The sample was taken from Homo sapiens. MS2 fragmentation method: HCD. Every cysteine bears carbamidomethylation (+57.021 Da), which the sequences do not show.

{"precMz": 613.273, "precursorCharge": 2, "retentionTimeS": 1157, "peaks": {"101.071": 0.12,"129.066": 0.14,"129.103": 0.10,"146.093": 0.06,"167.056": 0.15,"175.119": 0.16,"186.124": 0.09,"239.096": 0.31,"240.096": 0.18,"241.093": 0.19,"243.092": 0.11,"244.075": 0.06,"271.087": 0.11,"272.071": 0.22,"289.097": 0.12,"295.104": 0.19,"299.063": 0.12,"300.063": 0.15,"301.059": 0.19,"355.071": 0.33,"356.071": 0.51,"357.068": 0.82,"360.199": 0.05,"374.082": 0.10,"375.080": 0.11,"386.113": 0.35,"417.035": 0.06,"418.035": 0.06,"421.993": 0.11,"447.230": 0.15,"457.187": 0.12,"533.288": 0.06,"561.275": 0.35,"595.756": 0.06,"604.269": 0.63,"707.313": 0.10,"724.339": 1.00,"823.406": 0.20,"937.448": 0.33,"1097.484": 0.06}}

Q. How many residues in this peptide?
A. Length: 10 residues.

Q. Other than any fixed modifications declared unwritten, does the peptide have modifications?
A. No, nothing to report.

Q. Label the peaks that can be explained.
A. 101.071 a1 | 175.119 y1 | 271.087 b2-H2O | 272.071 b2-NH3 | 289.097 b2 | 360.199 y3 | 386.113 b3-NH3 | 447.230 y4 | 561.275 y5 | 604.269 prec-H2O(2+) | 707.313 y6-NH3 | 724.339 y6 | 823.406 y7 | 937.448 y8 | 1097.484 y9

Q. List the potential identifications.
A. QCNVYNSGQR
Match confidence: 99%